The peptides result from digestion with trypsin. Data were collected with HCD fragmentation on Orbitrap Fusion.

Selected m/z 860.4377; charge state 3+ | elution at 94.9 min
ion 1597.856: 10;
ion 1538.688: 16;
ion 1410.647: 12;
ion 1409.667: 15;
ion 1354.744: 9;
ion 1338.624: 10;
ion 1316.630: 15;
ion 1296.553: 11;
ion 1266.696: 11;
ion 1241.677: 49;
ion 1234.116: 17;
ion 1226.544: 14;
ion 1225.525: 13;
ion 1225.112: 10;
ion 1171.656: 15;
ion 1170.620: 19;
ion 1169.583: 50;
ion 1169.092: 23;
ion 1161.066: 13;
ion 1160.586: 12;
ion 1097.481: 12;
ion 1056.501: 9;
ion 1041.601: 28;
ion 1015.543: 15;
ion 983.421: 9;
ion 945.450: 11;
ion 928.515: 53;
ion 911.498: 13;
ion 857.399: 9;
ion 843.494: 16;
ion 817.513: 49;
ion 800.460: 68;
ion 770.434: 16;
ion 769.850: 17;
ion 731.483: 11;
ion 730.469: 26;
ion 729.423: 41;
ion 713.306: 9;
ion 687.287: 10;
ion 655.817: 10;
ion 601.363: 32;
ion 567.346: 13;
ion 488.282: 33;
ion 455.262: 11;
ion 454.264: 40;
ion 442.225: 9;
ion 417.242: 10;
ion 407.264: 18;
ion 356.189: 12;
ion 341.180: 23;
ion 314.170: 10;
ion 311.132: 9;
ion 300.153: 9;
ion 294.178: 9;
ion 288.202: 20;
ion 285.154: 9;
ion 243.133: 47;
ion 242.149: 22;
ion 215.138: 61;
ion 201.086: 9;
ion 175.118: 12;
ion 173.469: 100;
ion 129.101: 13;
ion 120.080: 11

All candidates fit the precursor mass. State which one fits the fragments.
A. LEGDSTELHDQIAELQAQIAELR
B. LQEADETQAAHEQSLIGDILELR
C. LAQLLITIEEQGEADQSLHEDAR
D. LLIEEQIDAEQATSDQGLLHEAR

Result: A, LEGDSTELHDQIAELQAQIAELR. b and y ions that find a matching peak: 19 for A, 8 for B, 1 for C and 1 for D.

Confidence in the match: very high
Peaks accounted for: y1 at 175.118 | y2 at 288.202 | y3 at 417.242 | y4 at 488.282 | y5 at 601.363 | y6 at 729.423 | y7 at 800.460 | y8 at 928.515 | y9 at 1041.601 | y11 at 1241.677 | y14 at 1597.856 | y21^2+ at 1169.092 | b2 at 243.133 | b3 at 300.153 | b10 at 1097.481 | b11 at 1225.525 | b12 at 1338.624 | b14 at 1538.688 | b14^2+ at 769.850 | y8-17 at 911.498 | a2 at 215.138 | int. AE at 201.086 | int. QI at 242.149 | int. IAE at 314.170 | int. QIAE at 442.225